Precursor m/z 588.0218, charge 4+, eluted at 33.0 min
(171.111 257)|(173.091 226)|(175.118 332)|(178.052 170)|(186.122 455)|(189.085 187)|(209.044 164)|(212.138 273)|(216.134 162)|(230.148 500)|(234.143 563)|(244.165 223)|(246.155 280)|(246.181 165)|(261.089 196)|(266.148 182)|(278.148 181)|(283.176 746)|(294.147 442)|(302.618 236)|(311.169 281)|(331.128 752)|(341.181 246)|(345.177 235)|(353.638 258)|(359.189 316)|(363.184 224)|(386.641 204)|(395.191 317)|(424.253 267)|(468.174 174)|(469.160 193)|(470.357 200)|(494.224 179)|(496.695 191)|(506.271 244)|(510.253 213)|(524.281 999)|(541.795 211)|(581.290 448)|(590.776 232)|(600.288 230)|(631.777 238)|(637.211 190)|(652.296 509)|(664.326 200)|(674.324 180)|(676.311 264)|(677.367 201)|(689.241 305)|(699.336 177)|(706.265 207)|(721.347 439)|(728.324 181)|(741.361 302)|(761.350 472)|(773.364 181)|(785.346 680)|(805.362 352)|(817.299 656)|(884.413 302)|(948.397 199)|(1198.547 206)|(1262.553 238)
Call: TKEWMEPGKPPAESEGTAEM[+15.9949]K (prob. 90%)
Precursor mass error: -3.6 ppm; Backbone bonds with an ion: 9 of 20; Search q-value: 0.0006; Protein match: DUF1579 domain-containing protein (NITMOv2_0449, A0A0K2G7H0); Protein positions: 64-84; Observed mass: 2348.058 Da
Marked peaks: {"internal PGK": 283.176, "y6": 652.296, "b2": 230.148, "y2": 294.147, "b6": 805.362, "internal PPAE": 395.191, "b3": 359.189, "b13++": 741.361, "b7-H2O": 884.413, "b2-H2O": 212.138, "b5": 676.311, "b3-H2O": 341.181, "y12++": 631.777, "y12": 1262.553, "b9+++": 363.184, "internal PPA": 266.148, "y4": 494.224}

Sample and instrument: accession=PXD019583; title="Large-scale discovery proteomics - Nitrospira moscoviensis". The sample is from Nitrospira moscoviensis. Sample details: run type: fraction series; strain: M-1; genome: NZ_CP011801.1; material: cells; medium: NOB mineral salts medium with nitrite; setting: membrane bioreactor, steady state; extract: soluble protein fraction, high pH reversed-phase fractionated; fraction: high pH fraction 3. Protease used: trypsin. Spectra were acquired on Q Exactive.